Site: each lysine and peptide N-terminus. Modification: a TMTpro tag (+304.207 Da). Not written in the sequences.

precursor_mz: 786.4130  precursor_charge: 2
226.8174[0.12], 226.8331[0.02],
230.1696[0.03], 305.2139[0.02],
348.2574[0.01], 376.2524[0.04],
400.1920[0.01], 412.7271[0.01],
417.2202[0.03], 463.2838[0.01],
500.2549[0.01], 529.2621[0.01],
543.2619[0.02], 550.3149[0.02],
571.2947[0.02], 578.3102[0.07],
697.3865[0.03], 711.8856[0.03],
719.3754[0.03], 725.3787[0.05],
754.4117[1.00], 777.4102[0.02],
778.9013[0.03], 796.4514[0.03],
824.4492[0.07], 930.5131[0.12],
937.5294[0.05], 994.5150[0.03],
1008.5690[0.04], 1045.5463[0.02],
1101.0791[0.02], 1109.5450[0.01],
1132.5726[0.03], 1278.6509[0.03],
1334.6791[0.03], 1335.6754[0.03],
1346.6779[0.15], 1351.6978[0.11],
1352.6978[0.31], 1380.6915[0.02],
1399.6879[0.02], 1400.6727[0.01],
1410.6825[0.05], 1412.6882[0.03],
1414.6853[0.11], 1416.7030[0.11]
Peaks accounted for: 417.2202 y(4) | 994.5150 y(9) | 1109.5450 y(10) | 376.2524 b(1) | 463.2838 b(2) | 578.3102 b(3) | 725.3787 b(4) | 824.4492 b(5) | 937.5294 b(6) | 1008.5690 b(7) | 400.1920 y(4)-NH3 | 500.2549 y(5)-CH4SO | 571.2947 y(6)-CH4SO | 930.5131 y(9)-CH4SO | 1045.5463 y(10)-CH4SO | 1132.5726 y(11)-CH4SO | 1380.6915 b(11)-NH3 | 348.2574 a(1) | 550.3149 a(3) | 697.3865 a(4) | 796.4514 a(5) | 754.4117 precursor-CH4SO^2 | 777.4102 precursor-H2O^2 | 305.2139 tag ion
Candidates:
- ASDFVLAM[Oxidation]GQGR - 99%
Monoisotopic mass: 1570.8098 Da
Error: +1.0 ppm
Explained intensity: 57%
Backbone bonds with an ion: 8 of 11
Precursor neutral mass: 1570.811 Da

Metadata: Protease used: trypsin. Spectrometer: Orbitrap Fusion Lumos.